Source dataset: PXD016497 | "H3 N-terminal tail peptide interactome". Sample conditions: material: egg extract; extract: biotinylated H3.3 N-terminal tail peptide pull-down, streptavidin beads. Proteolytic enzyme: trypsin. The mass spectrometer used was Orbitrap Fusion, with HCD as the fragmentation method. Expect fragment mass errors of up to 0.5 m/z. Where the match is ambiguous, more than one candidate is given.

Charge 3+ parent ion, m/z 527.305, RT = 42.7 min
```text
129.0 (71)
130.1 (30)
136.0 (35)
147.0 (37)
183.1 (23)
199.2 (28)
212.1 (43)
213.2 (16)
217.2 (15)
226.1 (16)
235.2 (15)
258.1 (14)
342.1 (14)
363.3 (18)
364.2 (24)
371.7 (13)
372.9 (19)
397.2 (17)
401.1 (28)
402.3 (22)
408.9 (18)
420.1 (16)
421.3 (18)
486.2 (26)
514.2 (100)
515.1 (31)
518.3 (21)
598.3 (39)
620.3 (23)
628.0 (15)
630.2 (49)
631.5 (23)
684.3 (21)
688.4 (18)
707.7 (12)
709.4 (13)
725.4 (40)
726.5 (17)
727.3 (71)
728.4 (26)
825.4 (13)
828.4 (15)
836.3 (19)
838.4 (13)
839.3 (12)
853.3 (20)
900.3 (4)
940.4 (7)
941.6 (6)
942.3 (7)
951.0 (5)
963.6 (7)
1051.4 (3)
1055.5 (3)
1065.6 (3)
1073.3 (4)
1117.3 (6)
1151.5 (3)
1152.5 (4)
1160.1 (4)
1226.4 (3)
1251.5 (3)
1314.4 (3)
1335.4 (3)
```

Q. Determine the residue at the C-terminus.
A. Lysine, K.

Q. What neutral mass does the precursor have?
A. The expression (m/z − 1.00728) × 3 evaluates to 1578.893 Da.

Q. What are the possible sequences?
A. RMIIPNQPPLTATK
Match probability: 99%

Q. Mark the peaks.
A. 129.0 [a(1) or y(1)-H2O], 147.0 [y(1)], 363.3 [b(6)²⁺], 364.2 [y(7)²⁺], 401.1 [b(3)], 420.1 [y(4)], 486.2 [a(4)], 514.2 [b(4)], 515.1 [b(4) iso1], 630.2 [y(6)], 631.5 [b(11)²⁺], 725.4 [b(6)], 726.5 [b(6) iso1], 727.3 [y(7)], 728.4 [y(7) iso1], 836.3 [b(7)-NH3], 838.4 [y(8)-NH3], 853.3 [b(7)]

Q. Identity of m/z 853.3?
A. Ion b(7) is the peak at m/z 853.3: the first 7 residues (RMIIPNQ), charge 1+.

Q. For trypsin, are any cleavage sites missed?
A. No cut occurred after R1, so the count is 1.